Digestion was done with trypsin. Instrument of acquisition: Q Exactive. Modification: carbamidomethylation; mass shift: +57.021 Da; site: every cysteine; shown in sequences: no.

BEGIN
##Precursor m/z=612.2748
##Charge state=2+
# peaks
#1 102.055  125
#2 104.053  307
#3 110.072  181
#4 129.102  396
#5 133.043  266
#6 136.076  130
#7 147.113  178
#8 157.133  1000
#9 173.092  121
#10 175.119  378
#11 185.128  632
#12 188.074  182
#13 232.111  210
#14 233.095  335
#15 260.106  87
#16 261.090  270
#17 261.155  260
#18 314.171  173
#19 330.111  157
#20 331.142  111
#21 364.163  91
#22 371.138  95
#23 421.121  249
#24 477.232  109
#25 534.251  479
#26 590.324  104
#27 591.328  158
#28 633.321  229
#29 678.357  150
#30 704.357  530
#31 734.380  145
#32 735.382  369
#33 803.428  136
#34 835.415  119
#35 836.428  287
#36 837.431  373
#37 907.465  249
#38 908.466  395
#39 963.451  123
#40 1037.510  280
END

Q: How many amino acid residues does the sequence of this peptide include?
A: A total of 12 residues.

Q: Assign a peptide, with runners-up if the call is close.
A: MECVAVGSEGGK
Probability correct: 0.99

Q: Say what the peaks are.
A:
E immonium 102.055
M immonium 104.053
y1-H2O 129.102
C(cam) immonium 133.043
y1 147.113
a2 233.095
b2 261.090
y3 261.155
int CVA 331.142
b3 421.121
y5 477.232
y6 534.251
y7 633.321
y8 704.357
y9 803.428
y10 963.451

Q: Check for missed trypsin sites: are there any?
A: None present.

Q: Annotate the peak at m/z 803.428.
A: Ion y9 is the peak at m/z 803.428: the last 9 residues (VAVGSEGGK), charge 1+.